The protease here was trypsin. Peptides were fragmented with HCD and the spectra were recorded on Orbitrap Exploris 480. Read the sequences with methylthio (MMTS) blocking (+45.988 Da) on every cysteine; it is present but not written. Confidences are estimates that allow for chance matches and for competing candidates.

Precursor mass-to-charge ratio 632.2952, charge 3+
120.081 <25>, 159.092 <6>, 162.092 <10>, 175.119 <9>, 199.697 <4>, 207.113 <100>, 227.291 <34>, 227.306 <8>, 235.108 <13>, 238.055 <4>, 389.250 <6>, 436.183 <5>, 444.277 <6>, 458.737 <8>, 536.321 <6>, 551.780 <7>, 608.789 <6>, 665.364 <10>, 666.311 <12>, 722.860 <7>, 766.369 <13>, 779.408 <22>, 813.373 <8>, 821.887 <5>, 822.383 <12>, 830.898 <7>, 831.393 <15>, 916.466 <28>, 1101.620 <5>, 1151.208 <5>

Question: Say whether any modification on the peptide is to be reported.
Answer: No, none to report.

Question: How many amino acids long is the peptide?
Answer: Its length is 15 residues.

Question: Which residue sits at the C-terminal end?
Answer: Arginine, R.

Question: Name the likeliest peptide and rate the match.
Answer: SFESLDNWHNEFLTR
Estimated probability: 99%

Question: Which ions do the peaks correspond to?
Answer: y1 = 175.119; y3 = 389.250; y4 = 536.321; y5 = 665.364; y6 = 779.408; y7 = 916.466; y7++ = 458.737; y8++ = 551.780; y10++ = 666.311; y11++ = 722.860; y12++ = 766.369; y13++ = 830.898; b2 = 235.108; y13-H2O++ = 821.887; y13-NH3++ = 822.383; a2 = 207.113; imm F = 120.081; imm W = 159.092

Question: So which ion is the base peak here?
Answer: The annotation at m/z 207.113 is a2, which stands for the first 2 residues (SF), charge 1+, minus CO.

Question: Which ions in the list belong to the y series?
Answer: y1, y3, y4, y5, y6, y7, y8, y10, y11, y12 and y13.

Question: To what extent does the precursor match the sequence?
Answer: theoretical_mz=632.2955; error=-0.4 ppm.